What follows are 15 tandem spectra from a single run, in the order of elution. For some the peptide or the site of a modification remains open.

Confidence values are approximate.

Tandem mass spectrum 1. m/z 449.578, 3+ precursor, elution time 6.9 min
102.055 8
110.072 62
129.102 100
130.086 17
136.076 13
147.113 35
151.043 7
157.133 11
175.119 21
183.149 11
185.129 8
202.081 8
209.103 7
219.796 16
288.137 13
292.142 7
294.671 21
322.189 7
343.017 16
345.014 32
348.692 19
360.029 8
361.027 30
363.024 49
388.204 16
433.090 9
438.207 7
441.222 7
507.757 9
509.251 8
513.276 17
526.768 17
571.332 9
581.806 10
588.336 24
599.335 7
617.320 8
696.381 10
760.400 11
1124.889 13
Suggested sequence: IAHGKDHPTAATK (good, 90%)
Matched intensity: 48%; From protein: Pyruvate carboxylase, mitochondrial (PC, P11498); Location: 430-442; Protein's organism: Homo sapiens; Precursor neutral mass: 1345.712 Da
Assigned peaks: 110.072 (Imm-H), 129.102 (y1-H2O+), 130.086 (y1-NH3+), 147.113 (y1+), 157.133 (a2+), 185.129 (b2+), 294.671 (y6++), 322.189 (b3+), 388.204 (y11+++), 438.207 (int(HGKD)), 513.276 (y10++), 581.806 (y11++), 588.336 (y6+), 617.320 (y12++)

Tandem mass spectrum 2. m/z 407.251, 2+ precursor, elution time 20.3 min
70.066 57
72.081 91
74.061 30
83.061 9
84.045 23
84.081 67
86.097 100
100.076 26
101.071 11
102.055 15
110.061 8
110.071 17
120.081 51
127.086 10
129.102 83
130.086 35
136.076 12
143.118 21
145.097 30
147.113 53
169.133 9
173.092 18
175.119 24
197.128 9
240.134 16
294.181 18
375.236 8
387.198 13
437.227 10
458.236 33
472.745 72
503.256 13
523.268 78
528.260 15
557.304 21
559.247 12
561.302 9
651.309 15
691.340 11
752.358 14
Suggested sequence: AVVAPVEK with an M+1 precursor (speculative, 10%); else QAVVAVAR (speculative, 10%); else VTGTPPIK with an M+1 precursor (speculative, 5%); else other (fair, 75%)
The evidence is split between these peptides.
Precursor neutral mass: 812.487 Da (M+1 peak)
Assigned peaks for the leading candidate: 70.066 (Imm-P), 72.081 (Imm-V), 84.045 (Imm-E-H2O), 84.081 (Imm-K-NH3), 102.055 (Imm-E), 129.102 (y1-H2O+), 130.086 (y1-NH3+), 143.118 (a2+), 147.113 (y1+)

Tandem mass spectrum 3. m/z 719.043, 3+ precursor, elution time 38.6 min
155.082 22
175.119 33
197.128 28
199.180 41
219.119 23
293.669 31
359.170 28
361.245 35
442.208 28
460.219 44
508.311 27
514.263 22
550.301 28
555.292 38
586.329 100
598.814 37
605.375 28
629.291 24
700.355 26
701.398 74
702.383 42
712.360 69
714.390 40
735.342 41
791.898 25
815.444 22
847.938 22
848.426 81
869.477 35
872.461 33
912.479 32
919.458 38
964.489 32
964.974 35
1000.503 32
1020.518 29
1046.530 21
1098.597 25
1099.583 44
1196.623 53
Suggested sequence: LIPGSSGKN[Deamidated]GPVSSGTGAPGSLGR with an M+1 precursor (good, 90%)
Matched intensity: 34%; From protein: G protein-regulated inducer of neurite outgrowth 1 (GPRIN1, Q7Z2K8); Location: 321-344; Protein's organism: Homo sapiens; Precursor neutral mass: 2154.107 Da (M+1 peak)
Assigned peaks: 175.119 (y1+), 199.180 (a2+), 293.669 (y6++), 514.263 (int(PGSSGK)), 586.329 (y6+), 712.360 (b16-NH3++), 714.390 (y8+), 791.898 (y18-NH3++), 815.444 (y9+), 872.461 (y10+), 912.479 (b10+), 964.489 (y22++), 1046.530 (y12+)

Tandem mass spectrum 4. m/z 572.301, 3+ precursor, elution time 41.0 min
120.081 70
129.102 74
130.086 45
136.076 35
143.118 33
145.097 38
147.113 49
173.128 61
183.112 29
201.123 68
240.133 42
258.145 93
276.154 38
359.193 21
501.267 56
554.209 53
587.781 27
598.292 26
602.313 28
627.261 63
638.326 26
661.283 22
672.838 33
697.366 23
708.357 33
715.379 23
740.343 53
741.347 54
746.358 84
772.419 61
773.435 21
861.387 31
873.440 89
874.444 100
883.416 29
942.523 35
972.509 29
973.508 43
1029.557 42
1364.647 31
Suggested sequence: VTVAGLAGK[Carbamidomethyl]DPVQC[Carbamidomethyl]SR (speculative, 35%); else other (fair, 65%)
Precursor neutral mass: 1713.881 Da
Assigned peaks: 173.128 (a2+), 183.112 (b2-H2O+), 201.123 (b2+), 587.781 (y10++), 672.838 (y12++), 708.357 (y13++), 746.358 (y6+), 861.387 (y7+)

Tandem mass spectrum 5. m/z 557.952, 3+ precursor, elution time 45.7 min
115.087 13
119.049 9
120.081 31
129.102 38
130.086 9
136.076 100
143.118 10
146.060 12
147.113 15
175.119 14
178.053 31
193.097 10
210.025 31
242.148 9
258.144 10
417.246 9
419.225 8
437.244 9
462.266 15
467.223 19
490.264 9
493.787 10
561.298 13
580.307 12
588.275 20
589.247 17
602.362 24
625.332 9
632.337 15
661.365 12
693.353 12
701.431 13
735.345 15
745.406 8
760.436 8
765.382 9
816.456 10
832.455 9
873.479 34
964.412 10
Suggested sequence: AATSRYTLN[Deamidated]FEAAQK (fair, 70%); else other (speculative, 30%)
Precursor neutral mass: 1670.834 Da
Assigned peaks: 115.087 (a2+), 120.081 (Imm-F), 129.102 (y1-H2O+), 130.086 (y1-NH3+), 136.076 (Imm-Y), 147.113 (y1+), 258.144 (y2-NH3+), 417.246 (y4+), 693.353 (y6+), 765.382 (y13++)

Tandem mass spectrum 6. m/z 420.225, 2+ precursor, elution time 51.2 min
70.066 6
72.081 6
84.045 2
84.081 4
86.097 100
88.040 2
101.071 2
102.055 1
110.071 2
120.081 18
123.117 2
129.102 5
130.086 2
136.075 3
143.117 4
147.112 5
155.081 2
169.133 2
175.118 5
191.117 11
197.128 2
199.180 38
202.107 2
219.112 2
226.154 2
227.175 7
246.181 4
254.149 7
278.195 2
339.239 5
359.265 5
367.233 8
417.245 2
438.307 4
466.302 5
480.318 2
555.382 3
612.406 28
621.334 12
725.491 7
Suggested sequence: no reliable match
Precursor neutral mass: 838.435 Da

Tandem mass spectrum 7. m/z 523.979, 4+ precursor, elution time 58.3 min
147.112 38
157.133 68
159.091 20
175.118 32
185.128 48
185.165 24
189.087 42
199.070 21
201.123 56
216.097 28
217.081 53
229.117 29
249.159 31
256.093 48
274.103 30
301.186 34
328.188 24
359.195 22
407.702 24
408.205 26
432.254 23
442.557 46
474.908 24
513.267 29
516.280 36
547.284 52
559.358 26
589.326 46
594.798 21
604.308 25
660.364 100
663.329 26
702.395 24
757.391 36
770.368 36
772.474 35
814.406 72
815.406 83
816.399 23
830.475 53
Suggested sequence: no reliable match
Precursor neutral mass: 2091.887 Da

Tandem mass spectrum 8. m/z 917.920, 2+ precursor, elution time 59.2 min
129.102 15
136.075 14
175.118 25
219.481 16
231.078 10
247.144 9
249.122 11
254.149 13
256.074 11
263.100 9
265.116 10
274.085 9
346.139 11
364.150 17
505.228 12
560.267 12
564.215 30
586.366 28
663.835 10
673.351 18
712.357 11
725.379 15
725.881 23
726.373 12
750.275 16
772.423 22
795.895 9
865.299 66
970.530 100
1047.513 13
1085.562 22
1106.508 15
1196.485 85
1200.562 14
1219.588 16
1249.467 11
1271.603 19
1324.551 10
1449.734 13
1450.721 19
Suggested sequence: M[Oxidation]T[Dehydrated]AFDADDPATDNALLR (speculative, 30%); else M[Oxidation]TAFD[Dehydrated]ADDPATDNALLR (speculative, 10%); else other (tentative, 60%)
The peaks do not settle the modification site.
Precursor neutral mass: 1833.825 Da
Assigned peaks for the leading candidate: 175.118 (y1+), 231.078 (b2+), 263.100 (int(FD)), 564.215 (b5+), 586.366 (y5+), 750.275 (b7+), 865.299 (b8+), 970.530 (y9+), 1085.562 (y10+), 1200.562 (y11+), 1249.467 (b12+), 1271.603 (y12+)

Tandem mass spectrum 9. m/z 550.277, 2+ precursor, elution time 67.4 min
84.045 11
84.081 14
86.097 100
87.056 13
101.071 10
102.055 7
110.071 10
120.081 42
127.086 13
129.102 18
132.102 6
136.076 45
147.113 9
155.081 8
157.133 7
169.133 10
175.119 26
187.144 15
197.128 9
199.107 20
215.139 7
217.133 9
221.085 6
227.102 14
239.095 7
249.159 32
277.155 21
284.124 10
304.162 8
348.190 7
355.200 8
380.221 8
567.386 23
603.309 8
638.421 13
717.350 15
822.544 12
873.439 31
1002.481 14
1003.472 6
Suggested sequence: PEGVNGIEER (good, 90%)
Matched intensity: 43%; From protein: Dihydropyrimidinase-related protein 1 (CRMP1, Q14194); Location: 352-361; Protein's organism: Homo sapiens; Precursor neutral mass: 1098.539 Da
Assigned peaks: 84.045 (Imm-E-H2O), 86.097 (Imm-L/I), 87.056 (Imm-N), 102.055 (Imm-E), 175.119 (y1+), 199.107 (a2+), 227.102 (b2+), 284.124 (b3+), 304.162 (y2+), 603.309 (y5+), 717.350 (y6+), 873.439 (y8+), 1002.481 (y9+)

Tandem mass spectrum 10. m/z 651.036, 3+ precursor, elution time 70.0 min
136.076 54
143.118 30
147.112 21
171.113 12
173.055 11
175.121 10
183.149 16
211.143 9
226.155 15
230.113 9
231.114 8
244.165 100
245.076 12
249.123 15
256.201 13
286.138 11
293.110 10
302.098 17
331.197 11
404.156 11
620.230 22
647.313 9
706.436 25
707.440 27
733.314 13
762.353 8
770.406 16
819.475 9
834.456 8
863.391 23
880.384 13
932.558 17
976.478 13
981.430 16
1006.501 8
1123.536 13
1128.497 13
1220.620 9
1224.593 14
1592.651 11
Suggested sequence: [Carbamidomethyl]-IIKPC[Carbamidomethyl]NHVLSLSFPIR (tentative, 40%); else other (tentative, 60%)
Precursor neutral mass: 1950.086 Da
Assigned peaks: 143.118 (a1+), 171.113 (b1+), 175.121 (y1+), 256.201 (a2+), 770.406 (y13++), 819.475 (y7+), 834.456 (y14++), 932.558 (y8+)

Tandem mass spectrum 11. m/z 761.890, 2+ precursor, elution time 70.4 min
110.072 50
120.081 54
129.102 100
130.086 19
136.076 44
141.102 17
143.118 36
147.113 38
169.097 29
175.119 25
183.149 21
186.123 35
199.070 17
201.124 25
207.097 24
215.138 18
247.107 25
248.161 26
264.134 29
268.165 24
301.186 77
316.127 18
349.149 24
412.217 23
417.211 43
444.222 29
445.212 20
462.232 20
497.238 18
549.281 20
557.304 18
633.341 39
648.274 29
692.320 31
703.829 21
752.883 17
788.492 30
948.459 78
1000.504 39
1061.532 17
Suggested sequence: QYGIIPW[Dioxidation]NAFPGK (good, 85%); else other (speculative, 15%)
Matched intensity: 56%; From protein: Neuronal membrane glycoprotein M6-b (GPM6B, Q13491); Location: 191-203; Protein's organism: Homo sapiens; Precursor neutral mass: 1521.765 Da
Assigned peaks: 120.081 (Imm-F), 129.102 (y1-H2O+), 130.086 (y1-NH3+), 136.076 (Imm-Y), 147.113 (y1+), 186.123 (y2-H2O+), 264.134 (a2+), 301.186 (y3+), 316.127 (int(PW[Dioxidation])), 349.149 (b3+), 444.222 (b4-H2O+), 445.212 (b4-NH3+), 462.232 (b4+), 557.304 (b5-H2O+), 633.341 (y6+), 648.274 (int(PW[Dioxidation]NAF)), 752.883 (p-H2O++), 948.459 (y8+), 1061.532 (y9+)

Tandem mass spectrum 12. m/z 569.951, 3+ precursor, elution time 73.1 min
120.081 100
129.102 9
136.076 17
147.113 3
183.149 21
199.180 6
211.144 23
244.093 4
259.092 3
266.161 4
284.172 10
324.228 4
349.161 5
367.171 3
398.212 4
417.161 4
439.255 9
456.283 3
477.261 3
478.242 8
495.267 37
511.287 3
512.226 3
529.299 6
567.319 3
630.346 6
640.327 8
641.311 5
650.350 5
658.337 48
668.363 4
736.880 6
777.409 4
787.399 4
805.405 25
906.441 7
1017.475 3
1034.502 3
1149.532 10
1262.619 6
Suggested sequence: SLFRASDESVLSMHK with an M+1 precursor (speculative, 20%); else ESTTRLQELEQENK with an M+3 precursor (speculative, 20%); else other (tentative, 60%)
The evidence is split between these peptides.
Precursor neutral mass: 1706.831 Da (M+1 peak)
Assigned peaks for the leading candidate: 120.081 (Imm-F), 129.102 (y1-H2O+), 147.113 (y1+), 266.161 (y2-H2O+), 284.172 (y2+), 906.441 (b8+)

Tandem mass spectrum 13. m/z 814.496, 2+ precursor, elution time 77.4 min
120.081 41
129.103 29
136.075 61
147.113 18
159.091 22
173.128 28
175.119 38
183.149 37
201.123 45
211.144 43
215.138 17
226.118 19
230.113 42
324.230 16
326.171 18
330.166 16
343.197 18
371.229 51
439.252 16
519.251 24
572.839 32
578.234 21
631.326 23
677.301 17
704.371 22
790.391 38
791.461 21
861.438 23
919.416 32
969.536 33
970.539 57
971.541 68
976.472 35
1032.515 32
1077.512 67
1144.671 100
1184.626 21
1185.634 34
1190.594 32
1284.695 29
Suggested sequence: TVLGIPQKPIITGYK (fair, 70%); else other (speculative, 30%)
Precursor neutral mass: 1626.977 Da
Assigned peaks: 129.103 (y1-H2O+), 136.075 (Imm-Y), 147.113 (y1+), 173.128 (a2+), 201.123 (b2+), 324.230 (int(PII)), 371.229 (b4+), 572.839 (y10++), 791.461 (y7+), 1144.671 (y10+)

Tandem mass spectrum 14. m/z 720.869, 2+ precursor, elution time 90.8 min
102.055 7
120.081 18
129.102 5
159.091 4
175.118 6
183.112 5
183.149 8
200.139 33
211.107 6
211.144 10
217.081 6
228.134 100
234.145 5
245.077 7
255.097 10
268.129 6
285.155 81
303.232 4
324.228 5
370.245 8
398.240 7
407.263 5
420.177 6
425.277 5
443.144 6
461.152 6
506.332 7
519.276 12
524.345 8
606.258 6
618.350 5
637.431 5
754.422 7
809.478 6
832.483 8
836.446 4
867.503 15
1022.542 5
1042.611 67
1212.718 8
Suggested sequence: DEDTIIDIITHR (good, 85%); else other (speculative, 15%)
Matched intensity: 11%; From protein: Annexin A6 (ANXA6, P08133); Location: 382-393; Protein's organism: Homo sapiens; Precursor neutral mass: 1439.723 Da
Assigned peaks: 102.055 (Imm-E), 175.118 (y1+), 217.081 (a2+), 245.077 (b2+), 443.144 (b4-H2O+), 461.152 (b4+), 754.422 (y6+), 867.503 (y7+)

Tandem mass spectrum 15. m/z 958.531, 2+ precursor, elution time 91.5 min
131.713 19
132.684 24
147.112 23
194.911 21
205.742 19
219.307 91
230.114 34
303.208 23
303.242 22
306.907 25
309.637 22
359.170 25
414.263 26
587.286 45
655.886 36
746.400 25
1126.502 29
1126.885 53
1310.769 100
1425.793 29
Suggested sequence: QTFIDPLQLLQDKDLK with an M+1 precursor (good, 90%)
Matched intensity: 46%; From protein: Endophilin-A3 (SH3GL3, Q99963); Location: 137-152; Protein's organism: Homo sapiens; Precursor neutral mass: 1915.047 Da (M+1 peak)
Assigned peaks: 147.112 (y1+), 230.114 (b2+), 359.170 (b3-H2O+), 587.286 (b5-H2O+), 655.886 (y11++), 746.400 (y6+), 1310.769 (y11+), 1425.793 (y12+)

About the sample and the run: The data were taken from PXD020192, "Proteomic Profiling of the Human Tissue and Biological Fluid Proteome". The specimen is from Homo sapiens. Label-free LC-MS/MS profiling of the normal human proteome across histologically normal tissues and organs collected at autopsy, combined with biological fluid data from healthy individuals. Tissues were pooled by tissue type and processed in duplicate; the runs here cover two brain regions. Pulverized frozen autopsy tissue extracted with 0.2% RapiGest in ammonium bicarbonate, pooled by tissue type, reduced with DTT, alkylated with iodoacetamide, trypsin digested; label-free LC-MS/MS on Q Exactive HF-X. Recorded for this sample: material: frontal cortex; clinical group: normal. Protein cleavage by trypsin. Acquired with HCD fragmentation.